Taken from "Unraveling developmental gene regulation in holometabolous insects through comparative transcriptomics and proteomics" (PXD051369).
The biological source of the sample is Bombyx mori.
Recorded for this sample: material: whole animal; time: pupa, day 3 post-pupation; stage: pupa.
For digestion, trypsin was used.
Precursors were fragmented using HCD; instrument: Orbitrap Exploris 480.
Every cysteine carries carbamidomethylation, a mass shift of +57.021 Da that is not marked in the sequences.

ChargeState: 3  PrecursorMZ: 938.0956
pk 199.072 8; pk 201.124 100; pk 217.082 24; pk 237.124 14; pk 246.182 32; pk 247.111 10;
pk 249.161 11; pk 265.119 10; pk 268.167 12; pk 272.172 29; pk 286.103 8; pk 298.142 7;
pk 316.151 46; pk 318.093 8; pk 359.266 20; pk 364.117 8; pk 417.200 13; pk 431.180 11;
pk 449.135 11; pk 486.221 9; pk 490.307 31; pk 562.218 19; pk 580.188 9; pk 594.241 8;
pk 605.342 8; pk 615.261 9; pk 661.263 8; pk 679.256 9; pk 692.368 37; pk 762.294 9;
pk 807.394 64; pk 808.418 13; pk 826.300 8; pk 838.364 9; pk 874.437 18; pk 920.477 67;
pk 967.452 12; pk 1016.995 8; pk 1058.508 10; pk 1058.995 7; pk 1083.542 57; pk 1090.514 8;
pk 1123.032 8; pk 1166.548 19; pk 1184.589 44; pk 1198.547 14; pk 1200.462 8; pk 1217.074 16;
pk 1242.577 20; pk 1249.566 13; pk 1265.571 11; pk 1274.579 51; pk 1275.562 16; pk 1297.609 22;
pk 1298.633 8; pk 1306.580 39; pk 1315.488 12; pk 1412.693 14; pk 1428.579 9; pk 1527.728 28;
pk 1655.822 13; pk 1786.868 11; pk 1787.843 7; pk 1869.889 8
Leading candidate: TVDTSEM(+15.99)VM(+15.99)MKDDLTYLDSDMLVK
Match confidence: 80%
Alternative assignments: TVDTSEM(+15.99)VMM(+15.99)KDDLTYLDSDMLVK (confidence 20%)
The fragments leave the site open.
Peak annotations for the first candidate: 246.182 y2 | 359.266 y3 | 490.307 y4 | 692.368 y6 | 807.394 y7 | 920.477 y8 | 1083.542 y9 | 1184.589 y10 | 1412.693 y12 | 1527.728 y13 | 1655.822 y14 | 1786.868 y15 | 967.452 y16²⁺ | 1016.995 y17²⁺ | 1090.514 y18²⁺ | 1198.547 y20²⁺ | 1306.580 y22²⁺ | 201.124 b2 | 316.151 b3 | 417.200 b4 | 1058.508 y18-CH4SO²⁺ | 1166.548 y20-CH4SO²⁺ | 1274.579 y22-CH4SO²⁺ | 298.142 b3-H2O | 486.221 b5-H2O | 615.261 b6-H2O | 762.294 b7-H2O | 199.072 int. DT-H2O | 217.082 int. DT | 237.124 int. TY-CO | 247.111 int. M(+15.99)V | 265.119 int. TY | 318.093 int. DSD | 364.117 int. SEM(+15.99) | 431.180 int. LDSD | 449.135 int. DSDM